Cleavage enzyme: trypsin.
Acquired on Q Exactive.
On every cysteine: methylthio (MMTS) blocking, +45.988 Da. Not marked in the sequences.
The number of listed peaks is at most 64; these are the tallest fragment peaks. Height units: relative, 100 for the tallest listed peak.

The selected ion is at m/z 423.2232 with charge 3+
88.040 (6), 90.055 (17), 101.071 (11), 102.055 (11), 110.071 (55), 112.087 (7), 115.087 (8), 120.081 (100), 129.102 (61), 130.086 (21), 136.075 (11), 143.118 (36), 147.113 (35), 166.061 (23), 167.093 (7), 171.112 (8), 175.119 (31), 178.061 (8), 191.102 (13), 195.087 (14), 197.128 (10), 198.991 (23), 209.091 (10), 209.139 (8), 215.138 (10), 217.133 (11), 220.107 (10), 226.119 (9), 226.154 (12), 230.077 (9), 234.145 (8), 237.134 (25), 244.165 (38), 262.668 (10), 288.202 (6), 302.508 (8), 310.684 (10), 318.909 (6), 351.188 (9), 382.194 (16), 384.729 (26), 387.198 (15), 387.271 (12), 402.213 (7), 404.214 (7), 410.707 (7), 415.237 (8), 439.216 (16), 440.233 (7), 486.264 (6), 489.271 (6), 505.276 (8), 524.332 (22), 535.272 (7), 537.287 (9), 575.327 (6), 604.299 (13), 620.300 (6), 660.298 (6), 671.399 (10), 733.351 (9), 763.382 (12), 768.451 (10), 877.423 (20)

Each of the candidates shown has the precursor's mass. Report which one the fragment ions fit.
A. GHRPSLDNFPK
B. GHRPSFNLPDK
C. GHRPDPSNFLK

Option A: GHRPSLDNFPK. Ion matches (b and y): 12 for A, 6 for B and 5 for C.

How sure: 99%
Interpreted peaks:
mz,ion
147.11,y(1)
244.17,y(2)
505.28,y(4)
620.30,y(5)
537.29,y(9)++
404.21,y(10)+++
195.09,b(2)
351.19,b(3)
535.27,b(5)
763.38,b(7)
382.19,b(7)++
877.42,b(8)
439.22,b(8)++
129.10,y(1)-H2O
130.09,y(1)-NH3
226.15,y(2)-H2O
167.09,a(2)
88.04,immonium D
110.07,immonium H
112.09,immonium R-NH3
120.08,immonium F